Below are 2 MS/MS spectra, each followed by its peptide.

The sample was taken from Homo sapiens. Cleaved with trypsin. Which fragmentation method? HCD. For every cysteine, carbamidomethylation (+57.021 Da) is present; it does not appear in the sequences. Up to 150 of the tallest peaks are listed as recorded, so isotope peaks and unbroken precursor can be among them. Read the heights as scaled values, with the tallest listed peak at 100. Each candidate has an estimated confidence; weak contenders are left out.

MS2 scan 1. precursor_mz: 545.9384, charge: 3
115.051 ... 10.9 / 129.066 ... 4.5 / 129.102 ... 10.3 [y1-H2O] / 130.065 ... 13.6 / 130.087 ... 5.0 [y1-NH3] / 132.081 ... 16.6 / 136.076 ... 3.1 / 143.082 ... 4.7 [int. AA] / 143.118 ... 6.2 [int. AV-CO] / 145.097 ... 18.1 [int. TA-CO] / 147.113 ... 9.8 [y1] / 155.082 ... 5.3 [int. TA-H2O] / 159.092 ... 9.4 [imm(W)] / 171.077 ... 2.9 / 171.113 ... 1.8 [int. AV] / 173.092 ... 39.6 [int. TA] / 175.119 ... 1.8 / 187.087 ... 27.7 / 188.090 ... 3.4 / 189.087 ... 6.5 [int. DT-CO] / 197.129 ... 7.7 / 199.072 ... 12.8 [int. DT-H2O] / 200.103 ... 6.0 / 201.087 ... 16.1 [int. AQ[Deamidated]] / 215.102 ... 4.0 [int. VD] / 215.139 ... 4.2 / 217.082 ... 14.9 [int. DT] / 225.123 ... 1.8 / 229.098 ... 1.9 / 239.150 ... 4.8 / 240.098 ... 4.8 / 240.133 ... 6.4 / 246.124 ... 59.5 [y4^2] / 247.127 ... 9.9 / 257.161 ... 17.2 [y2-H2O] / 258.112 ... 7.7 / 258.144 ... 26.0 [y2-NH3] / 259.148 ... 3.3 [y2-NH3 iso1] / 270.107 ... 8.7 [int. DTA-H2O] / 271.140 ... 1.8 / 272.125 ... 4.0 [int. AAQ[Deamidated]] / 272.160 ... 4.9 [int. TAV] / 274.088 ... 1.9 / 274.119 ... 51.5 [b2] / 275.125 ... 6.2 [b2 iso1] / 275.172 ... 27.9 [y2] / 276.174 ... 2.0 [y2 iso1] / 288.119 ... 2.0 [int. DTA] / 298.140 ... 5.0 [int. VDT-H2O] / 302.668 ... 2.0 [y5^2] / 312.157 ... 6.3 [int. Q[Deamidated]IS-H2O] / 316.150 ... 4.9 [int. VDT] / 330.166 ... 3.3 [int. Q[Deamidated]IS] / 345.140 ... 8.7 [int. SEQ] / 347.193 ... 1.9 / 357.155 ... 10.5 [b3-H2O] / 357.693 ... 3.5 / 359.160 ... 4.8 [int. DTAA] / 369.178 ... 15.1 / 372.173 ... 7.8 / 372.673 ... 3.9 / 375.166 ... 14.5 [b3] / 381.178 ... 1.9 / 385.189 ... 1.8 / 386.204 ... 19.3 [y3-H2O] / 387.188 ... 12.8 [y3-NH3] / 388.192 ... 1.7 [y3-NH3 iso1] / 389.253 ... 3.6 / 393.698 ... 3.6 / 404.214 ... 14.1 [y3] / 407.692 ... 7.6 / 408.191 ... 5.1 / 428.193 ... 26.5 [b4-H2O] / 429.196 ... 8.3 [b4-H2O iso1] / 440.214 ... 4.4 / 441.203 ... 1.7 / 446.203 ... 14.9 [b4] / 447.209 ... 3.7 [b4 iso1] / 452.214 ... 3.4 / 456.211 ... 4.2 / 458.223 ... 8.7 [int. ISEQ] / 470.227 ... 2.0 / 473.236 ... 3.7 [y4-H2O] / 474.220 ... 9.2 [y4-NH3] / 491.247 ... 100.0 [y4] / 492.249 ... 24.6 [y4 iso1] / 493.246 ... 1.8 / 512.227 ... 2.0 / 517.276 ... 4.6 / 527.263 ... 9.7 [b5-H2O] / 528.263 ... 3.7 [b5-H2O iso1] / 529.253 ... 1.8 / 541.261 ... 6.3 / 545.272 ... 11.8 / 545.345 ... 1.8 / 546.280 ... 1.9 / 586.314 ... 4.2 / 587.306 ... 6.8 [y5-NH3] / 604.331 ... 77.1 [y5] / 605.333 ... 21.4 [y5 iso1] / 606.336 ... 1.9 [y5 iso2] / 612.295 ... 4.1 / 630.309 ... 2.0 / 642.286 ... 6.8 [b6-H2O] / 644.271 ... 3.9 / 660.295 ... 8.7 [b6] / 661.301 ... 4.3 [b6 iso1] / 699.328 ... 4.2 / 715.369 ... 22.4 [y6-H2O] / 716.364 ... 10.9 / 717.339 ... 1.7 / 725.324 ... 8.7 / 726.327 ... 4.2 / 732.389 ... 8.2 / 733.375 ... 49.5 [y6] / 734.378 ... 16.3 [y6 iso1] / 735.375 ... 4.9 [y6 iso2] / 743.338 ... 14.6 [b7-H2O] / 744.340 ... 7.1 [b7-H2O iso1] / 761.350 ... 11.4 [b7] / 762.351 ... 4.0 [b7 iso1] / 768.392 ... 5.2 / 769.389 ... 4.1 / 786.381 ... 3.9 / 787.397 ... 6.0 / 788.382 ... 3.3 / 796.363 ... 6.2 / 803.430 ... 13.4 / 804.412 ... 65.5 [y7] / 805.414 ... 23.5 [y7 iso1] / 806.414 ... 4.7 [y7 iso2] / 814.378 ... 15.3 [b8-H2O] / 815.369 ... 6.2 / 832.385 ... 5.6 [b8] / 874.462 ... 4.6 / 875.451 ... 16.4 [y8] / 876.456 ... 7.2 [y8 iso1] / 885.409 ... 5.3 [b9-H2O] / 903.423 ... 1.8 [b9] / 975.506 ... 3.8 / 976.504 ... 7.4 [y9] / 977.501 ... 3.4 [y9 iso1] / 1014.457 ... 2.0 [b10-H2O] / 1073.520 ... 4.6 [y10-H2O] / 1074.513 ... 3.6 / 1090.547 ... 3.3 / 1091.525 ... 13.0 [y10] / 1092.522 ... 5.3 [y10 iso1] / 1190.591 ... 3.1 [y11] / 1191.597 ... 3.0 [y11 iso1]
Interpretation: SWTAVDTAAQ[Deamidated]ISEQK
Match probability: 0.85
Close rivals: anything else (0.15)
Modified residues: deamidation on Q10
Theoretical neutral mass: 1634.7788 Da
Precursor mass error: +8.9 ppm
Neutral mass: 1634.793 Da

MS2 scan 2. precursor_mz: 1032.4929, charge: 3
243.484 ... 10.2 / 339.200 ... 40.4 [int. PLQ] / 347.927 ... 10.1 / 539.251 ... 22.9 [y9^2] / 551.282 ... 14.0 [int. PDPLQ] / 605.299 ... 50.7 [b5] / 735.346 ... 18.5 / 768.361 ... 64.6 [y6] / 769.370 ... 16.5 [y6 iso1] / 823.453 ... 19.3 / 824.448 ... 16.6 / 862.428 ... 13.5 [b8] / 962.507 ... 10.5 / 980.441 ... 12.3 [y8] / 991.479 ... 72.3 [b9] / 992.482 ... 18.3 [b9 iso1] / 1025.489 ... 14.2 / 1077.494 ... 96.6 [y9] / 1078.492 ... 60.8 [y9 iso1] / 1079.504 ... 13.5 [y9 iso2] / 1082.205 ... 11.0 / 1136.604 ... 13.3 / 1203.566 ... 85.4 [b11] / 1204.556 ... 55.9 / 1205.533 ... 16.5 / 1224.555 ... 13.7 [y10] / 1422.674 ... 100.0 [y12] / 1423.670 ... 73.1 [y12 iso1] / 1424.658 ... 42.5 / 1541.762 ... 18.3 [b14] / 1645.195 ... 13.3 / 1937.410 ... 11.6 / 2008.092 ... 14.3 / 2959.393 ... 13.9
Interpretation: RYLGDASVEPDPLQMPTFPPDYGFPER as its M+1 isotope
Match probability: 0.90
Close rivals: none close
Modified residues: none
Theoretical neutral mass: 3093.4542 Da
Neutral mass: 3094.457 Da (M+1 peak)